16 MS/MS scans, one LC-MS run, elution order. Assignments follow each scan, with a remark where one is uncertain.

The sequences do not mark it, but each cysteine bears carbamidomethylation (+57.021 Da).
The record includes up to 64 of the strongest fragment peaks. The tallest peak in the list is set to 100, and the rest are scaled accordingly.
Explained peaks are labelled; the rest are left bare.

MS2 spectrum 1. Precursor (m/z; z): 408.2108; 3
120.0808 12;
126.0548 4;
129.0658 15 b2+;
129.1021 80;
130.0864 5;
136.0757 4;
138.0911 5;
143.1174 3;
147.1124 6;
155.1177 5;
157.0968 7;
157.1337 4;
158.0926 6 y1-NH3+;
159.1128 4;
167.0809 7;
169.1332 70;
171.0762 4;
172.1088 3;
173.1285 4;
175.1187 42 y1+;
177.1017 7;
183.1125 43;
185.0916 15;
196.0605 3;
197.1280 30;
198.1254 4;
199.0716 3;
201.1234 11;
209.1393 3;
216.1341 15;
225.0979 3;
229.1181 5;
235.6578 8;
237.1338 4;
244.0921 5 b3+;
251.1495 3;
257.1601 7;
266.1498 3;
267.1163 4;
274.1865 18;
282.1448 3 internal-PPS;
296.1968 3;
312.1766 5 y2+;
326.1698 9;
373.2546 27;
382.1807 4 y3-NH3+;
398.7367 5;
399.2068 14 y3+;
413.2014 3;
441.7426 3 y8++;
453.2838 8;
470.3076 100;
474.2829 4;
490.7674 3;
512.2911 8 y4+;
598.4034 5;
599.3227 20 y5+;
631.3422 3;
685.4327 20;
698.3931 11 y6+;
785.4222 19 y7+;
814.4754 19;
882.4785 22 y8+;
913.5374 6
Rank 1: AGDPPSVSLSHR
Confidence in the match: 99%

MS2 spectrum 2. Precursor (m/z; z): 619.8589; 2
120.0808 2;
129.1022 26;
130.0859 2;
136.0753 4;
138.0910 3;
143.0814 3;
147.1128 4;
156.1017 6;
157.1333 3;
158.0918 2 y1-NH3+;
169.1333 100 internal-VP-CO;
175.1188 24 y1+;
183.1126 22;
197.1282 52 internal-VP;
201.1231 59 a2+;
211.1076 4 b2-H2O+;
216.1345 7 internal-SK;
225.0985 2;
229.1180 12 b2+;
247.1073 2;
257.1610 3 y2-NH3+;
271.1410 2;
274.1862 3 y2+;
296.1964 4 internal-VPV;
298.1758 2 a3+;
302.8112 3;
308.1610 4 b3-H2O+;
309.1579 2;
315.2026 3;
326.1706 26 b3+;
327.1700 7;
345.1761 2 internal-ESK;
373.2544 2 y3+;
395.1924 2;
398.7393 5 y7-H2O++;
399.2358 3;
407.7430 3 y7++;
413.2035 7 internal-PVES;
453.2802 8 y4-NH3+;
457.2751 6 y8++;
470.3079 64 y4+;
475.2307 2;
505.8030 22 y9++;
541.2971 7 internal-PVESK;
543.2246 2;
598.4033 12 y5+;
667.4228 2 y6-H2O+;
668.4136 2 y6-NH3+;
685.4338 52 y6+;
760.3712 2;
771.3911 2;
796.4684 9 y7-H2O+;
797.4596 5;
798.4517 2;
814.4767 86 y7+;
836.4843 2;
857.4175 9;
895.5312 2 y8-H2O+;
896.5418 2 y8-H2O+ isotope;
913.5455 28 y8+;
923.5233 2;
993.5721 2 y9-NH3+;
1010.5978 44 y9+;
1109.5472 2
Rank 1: EVPVESKPVVR
Confidence in the match: 99%

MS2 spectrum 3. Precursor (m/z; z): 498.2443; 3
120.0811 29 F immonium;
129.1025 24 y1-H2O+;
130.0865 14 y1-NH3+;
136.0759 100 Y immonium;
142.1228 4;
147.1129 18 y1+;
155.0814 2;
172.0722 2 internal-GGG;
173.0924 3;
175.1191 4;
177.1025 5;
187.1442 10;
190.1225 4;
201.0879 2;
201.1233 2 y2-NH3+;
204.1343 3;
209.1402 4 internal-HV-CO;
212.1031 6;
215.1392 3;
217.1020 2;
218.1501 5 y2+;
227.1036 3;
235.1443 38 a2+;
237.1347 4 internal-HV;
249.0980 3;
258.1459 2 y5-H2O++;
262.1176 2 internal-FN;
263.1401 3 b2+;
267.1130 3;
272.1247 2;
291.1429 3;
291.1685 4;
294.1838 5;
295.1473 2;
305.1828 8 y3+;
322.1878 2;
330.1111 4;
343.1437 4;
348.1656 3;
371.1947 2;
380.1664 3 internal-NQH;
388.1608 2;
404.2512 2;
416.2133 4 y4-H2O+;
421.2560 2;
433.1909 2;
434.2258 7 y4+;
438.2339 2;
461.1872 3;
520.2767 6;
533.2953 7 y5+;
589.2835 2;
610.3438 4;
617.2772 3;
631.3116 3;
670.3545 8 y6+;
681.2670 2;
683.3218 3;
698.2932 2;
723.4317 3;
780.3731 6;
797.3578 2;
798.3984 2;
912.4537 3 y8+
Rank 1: YVGGGFNQHVESAK
Confidence in the match: 99%

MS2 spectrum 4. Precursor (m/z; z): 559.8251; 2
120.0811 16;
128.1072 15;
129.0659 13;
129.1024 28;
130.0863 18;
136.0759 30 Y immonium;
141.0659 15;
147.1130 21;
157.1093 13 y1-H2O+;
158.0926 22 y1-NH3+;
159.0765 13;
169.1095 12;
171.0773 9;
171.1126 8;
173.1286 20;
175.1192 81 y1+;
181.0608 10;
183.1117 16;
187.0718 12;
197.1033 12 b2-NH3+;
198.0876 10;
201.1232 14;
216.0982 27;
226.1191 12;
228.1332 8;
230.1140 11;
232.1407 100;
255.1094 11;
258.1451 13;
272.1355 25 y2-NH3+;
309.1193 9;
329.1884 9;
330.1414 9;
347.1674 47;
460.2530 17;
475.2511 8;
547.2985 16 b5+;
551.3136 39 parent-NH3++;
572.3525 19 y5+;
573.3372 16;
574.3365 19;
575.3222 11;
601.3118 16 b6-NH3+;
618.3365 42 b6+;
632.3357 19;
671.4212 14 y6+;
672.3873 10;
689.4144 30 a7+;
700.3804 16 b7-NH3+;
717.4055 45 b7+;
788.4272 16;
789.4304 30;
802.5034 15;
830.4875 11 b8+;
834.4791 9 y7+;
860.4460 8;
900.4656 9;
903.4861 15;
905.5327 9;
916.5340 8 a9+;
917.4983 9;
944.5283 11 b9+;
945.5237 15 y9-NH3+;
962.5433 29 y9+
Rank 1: RGAYVAVINR
Confidence in the match: 99%

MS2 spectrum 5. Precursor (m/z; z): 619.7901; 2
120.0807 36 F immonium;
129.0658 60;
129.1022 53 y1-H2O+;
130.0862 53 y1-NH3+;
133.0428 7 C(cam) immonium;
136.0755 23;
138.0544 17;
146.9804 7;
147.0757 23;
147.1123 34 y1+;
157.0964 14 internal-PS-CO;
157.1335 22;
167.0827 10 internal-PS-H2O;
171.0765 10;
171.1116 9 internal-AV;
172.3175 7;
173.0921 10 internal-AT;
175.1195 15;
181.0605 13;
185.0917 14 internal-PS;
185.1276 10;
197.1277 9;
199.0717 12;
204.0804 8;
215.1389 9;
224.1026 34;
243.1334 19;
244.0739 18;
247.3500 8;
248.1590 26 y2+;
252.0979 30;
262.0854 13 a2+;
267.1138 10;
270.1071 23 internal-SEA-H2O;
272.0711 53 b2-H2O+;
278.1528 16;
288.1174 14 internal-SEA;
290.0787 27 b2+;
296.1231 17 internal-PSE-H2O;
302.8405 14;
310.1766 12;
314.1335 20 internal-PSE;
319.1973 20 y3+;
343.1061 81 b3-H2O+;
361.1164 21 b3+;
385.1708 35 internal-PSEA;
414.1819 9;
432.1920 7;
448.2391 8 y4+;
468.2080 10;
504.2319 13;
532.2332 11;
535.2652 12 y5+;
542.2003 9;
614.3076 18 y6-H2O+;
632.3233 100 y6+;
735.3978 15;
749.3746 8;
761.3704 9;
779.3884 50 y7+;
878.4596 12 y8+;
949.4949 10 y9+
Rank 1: ECAVFPSEATK
Confidence in the match: 99%

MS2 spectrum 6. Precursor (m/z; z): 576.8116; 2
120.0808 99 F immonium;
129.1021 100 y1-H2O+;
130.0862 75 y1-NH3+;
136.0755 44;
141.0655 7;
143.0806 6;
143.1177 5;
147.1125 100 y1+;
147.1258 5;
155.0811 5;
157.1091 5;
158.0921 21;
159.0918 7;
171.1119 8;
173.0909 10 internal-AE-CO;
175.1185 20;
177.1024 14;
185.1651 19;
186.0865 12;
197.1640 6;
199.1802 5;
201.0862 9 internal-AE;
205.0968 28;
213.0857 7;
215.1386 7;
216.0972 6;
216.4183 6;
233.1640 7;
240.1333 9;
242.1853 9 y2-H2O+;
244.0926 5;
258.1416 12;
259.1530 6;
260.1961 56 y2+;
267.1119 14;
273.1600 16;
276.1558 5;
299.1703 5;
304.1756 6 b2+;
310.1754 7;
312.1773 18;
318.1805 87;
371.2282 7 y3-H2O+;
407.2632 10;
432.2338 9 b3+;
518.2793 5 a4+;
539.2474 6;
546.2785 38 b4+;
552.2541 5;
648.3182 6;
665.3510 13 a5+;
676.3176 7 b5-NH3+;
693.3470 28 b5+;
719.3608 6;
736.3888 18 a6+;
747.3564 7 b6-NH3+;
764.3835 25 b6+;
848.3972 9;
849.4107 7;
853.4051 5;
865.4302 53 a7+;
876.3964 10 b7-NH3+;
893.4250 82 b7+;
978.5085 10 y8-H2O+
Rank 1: RFQNFAEIK
Confidence in the match: 99%

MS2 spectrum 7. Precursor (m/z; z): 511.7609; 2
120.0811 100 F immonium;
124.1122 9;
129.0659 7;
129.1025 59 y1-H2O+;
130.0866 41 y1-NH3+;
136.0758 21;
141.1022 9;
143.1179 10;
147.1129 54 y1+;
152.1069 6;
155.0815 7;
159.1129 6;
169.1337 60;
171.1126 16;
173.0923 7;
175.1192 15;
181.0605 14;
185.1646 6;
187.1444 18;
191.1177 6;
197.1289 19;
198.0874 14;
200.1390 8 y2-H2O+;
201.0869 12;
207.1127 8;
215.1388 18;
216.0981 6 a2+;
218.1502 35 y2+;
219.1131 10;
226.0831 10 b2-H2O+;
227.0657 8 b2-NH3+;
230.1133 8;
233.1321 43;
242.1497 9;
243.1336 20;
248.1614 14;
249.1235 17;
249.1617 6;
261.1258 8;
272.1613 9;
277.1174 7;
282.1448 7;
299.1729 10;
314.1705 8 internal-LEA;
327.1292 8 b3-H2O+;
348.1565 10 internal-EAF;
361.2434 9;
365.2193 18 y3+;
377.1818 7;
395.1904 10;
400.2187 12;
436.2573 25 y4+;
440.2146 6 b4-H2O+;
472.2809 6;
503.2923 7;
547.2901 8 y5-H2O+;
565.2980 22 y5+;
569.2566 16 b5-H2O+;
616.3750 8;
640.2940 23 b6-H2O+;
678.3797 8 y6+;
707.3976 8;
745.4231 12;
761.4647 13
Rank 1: QDTLEAFAK
Confidence in the match: 99%

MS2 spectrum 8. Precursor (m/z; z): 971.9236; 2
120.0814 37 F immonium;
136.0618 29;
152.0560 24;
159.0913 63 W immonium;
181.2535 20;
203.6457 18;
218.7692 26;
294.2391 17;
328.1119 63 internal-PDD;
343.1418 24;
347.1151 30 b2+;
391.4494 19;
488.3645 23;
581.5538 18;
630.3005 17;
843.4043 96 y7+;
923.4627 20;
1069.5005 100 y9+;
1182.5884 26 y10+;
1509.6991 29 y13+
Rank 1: WCSPDDLPEPHFEASR
Confidence in the match: 90%

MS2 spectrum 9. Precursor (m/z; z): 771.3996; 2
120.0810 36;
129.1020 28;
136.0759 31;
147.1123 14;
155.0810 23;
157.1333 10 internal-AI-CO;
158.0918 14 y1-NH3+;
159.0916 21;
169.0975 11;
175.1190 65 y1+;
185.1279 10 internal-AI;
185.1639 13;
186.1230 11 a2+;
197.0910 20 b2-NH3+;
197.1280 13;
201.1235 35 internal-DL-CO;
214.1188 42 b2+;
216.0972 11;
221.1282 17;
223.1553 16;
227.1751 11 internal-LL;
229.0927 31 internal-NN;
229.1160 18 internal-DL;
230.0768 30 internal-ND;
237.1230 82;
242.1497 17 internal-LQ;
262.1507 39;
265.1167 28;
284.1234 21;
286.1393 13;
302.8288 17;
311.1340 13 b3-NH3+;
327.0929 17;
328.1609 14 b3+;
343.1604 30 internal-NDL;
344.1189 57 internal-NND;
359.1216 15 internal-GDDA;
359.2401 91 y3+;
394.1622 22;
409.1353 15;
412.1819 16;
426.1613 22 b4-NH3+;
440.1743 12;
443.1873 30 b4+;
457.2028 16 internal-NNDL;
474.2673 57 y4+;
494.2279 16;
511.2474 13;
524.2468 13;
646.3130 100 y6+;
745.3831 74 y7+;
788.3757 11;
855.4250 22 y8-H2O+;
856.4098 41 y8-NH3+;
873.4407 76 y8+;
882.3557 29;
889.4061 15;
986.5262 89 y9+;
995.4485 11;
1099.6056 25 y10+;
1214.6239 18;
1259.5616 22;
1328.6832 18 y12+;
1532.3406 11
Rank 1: VNNDLLQVGDDAIR
Confidence in the match: 99%

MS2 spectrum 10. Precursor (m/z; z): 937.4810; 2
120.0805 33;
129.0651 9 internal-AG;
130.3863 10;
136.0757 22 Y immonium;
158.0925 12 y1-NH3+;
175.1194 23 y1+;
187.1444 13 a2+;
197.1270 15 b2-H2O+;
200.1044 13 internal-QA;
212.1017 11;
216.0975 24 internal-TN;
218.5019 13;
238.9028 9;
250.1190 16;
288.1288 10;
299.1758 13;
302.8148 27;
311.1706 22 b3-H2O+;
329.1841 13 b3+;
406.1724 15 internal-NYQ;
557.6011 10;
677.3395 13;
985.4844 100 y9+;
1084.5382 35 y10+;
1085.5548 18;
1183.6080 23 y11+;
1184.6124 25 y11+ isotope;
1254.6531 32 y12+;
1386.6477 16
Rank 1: ITNYQAVVPSTWNAGPR
Confidence in the match: 90%

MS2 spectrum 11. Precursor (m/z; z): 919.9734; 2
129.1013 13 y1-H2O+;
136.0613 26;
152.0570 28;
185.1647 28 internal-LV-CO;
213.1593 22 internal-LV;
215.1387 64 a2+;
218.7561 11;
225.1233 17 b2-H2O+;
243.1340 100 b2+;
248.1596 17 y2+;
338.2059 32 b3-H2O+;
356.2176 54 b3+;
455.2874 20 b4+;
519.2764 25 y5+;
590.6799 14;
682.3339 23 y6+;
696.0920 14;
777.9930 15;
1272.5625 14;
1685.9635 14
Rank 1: ELLVISQDTSAYGVDTK
Confidence in the match: 90%

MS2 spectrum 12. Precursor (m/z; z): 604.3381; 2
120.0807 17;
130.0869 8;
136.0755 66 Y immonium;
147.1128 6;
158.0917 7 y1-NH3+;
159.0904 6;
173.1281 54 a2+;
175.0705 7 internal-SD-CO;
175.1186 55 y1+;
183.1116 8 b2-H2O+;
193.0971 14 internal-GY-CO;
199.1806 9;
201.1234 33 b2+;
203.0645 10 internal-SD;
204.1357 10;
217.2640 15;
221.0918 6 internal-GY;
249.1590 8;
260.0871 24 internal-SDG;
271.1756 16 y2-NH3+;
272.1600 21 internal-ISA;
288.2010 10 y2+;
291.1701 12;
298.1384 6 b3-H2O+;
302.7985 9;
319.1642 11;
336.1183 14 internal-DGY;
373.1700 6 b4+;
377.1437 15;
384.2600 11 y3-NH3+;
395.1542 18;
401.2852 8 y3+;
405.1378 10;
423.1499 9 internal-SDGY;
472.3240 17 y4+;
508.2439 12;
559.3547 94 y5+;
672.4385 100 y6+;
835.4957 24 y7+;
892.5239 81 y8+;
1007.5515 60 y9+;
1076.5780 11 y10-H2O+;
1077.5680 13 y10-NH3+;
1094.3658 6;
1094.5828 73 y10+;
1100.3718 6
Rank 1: ISDGYISALLR
Confidence in the match: 99%

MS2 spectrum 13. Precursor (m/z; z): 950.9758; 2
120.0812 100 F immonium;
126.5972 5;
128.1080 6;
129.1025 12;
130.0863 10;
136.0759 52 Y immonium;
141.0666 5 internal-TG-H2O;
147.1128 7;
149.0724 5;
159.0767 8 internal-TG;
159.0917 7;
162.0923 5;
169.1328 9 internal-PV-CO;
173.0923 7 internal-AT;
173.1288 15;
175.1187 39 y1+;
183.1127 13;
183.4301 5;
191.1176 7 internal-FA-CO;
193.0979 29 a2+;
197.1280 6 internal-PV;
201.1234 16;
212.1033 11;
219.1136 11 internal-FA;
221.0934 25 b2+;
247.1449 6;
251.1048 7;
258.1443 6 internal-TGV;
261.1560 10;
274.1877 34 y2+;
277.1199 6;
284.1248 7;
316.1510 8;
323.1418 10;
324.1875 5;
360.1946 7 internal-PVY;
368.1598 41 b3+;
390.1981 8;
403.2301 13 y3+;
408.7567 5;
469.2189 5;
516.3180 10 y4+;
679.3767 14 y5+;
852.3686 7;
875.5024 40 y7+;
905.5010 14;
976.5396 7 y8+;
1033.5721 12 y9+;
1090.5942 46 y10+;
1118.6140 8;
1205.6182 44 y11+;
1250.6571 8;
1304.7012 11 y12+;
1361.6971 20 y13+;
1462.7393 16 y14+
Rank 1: GYFATGVDGGTPVYLEVR
Confidence in the match: 99%

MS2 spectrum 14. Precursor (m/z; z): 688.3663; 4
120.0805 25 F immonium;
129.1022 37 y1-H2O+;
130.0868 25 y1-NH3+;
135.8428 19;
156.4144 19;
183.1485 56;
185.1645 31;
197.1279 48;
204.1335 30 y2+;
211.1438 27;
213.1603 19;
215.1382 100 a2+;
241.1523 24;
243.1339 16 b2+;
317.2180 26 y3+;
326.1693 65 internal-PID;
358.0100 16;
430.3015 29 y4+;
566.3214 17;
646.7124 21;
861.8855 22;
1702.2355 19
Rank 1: ELVLNDTHFDNKPIDMPLDILLGK
Confidence in the match: 60%

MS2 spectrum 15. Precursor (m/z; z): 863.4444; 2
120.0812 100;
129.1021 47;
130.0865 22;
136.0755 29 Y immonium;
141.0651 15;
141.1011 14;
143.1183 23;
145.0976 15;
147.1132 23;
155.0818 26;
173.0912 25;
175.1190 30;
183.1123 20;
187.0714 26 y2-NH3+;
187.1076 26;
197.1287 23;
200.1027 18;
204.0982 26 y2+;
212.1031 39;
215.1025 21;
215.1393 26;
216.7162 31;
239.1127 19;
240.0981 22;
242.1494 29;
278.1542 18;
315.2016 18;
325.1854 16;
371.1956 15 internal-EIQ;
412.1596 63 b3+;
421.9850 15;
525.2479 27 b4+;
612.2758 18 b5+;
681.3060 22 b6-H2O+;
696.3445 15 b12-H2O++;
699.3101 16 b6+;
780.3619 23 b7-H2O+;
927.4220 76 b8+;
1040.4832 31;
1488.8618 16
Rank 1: [-17.0265]-QYHLSSVEIQQILNA
Confidence in the match: 90%

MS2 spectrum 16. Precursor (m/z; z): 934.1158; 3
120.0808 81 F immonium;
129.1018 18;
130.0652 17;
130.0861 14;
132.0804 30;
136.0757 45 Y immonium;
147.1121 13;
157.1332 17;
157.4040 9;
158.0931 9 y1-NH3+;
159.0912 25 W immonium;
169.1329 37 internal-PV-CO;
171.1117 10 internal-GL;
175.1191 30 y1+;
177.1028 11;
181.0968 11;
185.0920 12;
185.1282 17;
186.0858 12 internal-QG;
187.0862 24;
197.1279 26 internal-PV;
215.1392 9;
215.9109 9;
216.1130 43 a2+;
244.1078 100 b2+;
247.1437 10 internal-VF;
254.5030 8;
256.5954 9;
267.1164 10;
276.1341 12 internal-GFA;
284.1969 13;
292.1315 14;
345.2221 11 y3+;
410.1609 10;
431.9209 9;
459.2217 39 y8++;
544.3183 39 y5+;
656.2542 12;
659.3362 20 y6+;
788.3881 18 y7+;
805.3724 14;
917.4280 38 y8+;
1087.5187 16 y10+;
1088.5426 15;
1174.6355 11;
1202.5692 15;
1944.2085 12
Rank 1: GWLPVFDFAYQGFANGLEEDAQGLR
Confidence in the match: 90%

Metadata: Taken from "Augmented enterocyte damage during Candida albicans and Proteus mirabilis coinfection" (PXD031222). The study covers Candida albicans and Proteus mirabilis HI4320. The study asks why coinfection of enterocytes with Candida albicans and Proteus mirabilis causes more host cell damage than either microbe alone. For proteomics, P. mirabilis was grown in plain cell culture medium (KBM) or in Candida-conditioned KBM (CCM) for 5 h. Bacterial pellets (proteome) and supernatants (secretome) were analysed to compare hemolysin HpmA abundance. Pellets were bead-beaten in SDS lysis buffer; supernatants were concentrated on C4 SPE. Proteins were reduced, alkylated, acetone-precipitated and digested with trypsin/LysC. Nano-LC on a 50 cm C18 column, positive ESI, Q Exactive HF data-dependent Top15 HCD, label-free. Recorded for this sample: strain: HI4320; medium: KBM cell culture medium; treatment: none (unconditioned medium); time: 5 h. Proteins were cut into peptides with trypsin. Spectrometer: Q Exactive HF.